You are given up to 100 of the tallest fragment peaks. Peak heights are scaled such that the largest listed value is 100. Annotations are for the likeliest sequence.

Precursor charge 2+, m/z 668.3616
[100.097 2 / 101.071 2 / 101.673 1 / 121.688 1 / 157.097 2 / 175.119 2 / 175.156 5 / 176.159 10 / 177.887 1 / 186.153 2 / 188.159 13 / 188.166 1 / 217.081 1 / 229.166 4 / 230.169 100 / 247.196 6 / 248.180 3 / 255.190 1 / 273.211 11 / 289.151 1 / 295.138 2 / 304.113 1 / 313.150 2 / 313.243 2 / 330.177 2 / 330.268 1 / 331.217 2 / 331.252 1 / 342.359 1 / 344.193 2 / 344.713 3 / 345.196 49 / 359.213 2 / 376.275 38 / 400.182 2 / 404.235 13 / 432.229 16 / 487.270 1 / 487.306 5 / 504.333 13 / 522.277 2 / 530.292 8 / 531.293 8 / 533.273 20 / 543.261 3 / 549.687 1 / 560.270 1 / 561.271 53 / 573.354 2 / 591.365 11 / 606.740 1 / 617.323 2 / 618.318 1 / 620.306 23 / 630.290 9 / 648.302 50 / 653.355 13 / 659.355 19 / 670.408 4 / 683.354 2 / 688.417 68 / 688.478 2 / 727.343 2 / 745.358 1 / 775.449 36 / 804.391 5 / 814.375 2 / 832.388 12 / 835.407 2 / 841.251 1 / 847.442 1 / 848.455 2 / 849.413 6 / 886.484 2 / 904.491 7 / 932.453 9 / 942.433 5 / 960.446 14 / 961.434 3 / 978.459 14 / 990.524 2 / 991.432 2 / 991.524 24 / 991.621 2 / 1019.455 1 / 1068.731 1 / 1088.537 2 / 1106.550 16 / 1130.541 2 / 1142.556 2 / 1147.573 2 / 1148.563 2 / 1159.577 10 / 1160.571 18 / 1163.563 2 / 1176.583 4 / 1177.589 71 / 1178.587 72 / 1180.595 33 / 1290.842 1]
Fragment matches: y1 376.275, y2 504.333, y3 591.365, y4 688.417, y4(2+) 344.713, y5 775.449, y6 904.491, y7 991.524, b1 345.196, b2 432.229, b3 561.271, b4 648.302, b5 745.358, b6 832.388, b7 960.446, y2-NH3 487.306, y3-H2O 573.354, y4-H2O 670.408, y6-H2O 886.484, b3-H2O 543.261, b4-H2O 630.290, b5-H2O 727.343, b6-H2O 814.375, b7-H2O 942.433, a2 404.235, a3 533.273, a4 620.306, a6 804.391, a7 932.453, precursor-H2O(2+) 659.355, internal SE 217.081, internal PSQ-H2O 295.138, internal SES 304.113, internal PSQ 313.150, internal SPSQ 400.182, immonium Q 101.071, whole tag 230.169
Proposed peptide: [TMT6plex]-DSESPSQK[TMT6plex]
Confidence in the match: 0.99
Mods: a TMT 6/10/11-plex tag on the N-terminus and a TMT 6/10/11-plex tag on K8
Molecular formula: C50[13C]8H96N12[15N]2O21
Calculated mass: 1334.7084 Da
Share of listed intensity explained: 61%
Protein: Treacle protein (TCOF1, Q13428)
Residues: 1468-1475
Neutral mass: 1334.709 Da
Residues whose order the peaks leave open: none

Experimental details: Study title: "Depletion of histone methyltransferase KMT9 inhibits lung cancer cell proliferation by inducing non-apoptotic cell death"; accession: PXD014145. Organism: Homo sapiens. Sample details: strain: A549; material: cells; time: 3 days after transfection; medium: DMEM with 10% fetal calf serum; mixed conditions: siControl and siKMT9alpha knock-down, 4 replicates each. The protein sample was treated with trypsin for digestion. The peptide ions were fragmented by HCD; the mass spectrometer was Q Exactive.